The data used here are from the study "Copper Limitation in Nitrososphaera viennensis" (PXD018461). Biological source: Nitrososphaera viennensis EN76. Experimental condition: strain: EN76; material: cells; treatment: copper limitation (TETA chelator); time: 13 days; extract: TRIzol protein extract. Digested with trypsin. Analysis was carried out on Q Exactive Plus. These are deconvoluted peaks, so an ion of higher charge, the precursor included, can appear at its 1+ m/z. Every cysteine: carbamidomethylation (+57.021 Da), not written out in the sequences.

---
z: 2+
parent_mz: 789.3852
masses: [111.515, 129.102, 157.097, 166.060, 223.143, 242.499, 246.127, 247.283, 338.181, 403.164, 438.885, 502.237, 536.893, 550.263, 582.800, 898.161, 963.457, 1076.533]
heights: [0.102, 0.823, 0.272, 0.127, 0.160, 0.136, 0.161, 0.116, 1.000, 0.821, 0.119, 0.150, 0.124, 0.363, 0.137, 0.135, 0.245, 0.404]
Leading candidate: (+43.01)-IMDVIEANVPDYR [strong, 90%]
Modified residues: carbamylation on the N-terminus | Chemical formula: C68H108N18O23S | Theoretical neutral mass: 1576.7555 Da | From protein: Alkyl hydroperoxide reductase/thiol specific antioxidant family protein (NVIE_005140, A0A060HH72) | Organism: Nitrososphaera viennensis | Observed mass: 1576.756 Da | Order not shown by the fragments: M2-D3, E6-V9, P10-D11, Y12-R13
Ion assignments: 338.181 (y2), 129.102 (a1), 403.164 (b3), 1076.533 (y9), 550.263 (y4), 157.097 (b1), 963.457 (y8), 502.237 (b4)